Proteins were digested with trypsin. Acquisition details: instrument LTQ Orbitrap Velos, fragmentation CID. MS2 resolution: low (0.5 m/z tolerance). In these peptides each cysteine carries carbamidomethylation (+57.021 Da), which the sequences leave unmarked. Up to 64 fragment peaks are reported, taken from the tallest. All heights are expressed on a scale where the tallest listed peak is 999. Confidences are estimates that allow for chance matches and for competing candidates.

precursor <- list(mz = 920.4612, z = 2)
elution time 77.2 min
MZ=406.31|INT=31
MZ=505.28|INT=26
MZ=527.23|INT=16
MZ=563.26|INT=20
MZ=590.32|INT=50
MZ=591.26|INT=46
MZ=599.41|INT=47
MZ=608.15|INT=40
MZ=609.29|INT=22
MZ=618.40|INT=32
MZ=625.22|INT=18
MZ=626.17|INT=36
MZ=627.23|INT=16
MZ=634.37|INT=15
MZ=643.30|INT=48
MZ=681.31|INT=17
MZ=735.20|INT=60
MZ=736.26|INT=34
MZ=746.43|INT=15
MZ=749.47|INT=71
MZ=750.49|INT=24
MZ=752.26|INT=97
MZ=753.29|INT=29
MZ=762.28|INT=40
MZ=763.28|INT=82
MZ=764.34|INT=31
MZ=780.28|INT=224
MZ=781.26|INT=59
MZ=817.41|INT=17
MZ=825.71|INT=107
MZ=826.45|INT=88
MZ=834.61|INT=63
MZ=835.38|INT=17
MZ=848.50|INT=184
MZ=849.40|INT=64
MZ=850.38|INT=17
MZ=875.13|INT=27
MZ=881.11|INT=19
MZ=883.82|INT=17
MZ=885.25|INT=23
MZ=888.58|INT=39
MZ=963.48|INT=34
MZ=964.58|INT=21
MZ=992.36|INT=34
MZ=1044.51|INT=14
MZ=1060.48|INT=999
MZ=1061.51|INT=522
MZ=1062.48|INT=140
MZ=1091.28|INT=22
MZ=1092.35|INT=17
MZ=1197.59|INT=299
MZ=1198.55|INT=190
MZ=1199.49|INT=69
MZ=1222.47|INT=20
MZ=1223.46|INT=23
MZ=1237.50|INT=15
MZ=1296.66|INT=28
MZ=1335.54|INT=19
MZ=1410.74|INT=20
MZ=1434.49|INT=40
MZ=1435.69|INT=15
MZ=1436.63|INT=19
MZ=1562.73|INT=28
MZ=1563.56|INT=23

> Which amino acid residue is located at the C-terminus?
The residue is arginine (R).

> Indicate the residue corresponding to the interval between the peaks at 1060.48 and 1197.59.
gap=137.11; residue=histidine (H); residue mass=137.06

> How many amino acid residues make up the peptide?
16 residues in total.

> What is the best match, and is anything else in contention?
GDQENVHPDVMLVQPR[Label:13C(6)]
How sure: 99%

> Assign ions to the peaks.
m/z 406.31: y3
m/z 505.28: y4
m/z 618.40: y5
m/z 749.47: y6
m/z 848.50: y7
m/z 963.48: y8
m/z 1060.48: y9
m/z 1197.59: y10
m/z 599.41: y10++
m/z 1296.66: y11
m/z 834.61: y14++
m/z 643.30: b6
m/z 780.28: b7
m/z 992.36: b9
m/z 1091.28: b10
m/z 1222.47: b11
m/z 1335.54: b12
m/z 1434.49: b13
m/z 1562.73: b14
m/z 825.71: y14-H2O++
m/z 626.17: b6-NH3
m/z 762.28: b7-H2O
m/z 763.28: b7-NH3
m/z 752.26: a7
m/z 627.23: b6-NH3 13C
m/z 750.49: y6 13C
m/z 764.34: b7-NH3 13C
m/z 781.26: b7 13C
m/z 964.58: y8 13C
m/z 1061.51: y9 13C
m/z 1092.35: b10 13C
m/z 1198.55: y10 13C
m/z 1563.56: b14 13C

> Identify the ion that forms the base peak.
The signal at m/z 1060.48 is annotated y9: the last 9 residues (PDVMLVQPR), charge 1+.

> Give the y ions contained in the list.
y3, y4, y5, y6, y7, y8, y9, y10, y11 and y14.

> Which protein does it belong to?
Importin subunit beta-1 (KPNB1, Q14974), residues 778 to 793.

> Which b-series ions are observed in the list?
b6, b7, b9, b10, b11, b12, b13 and b14.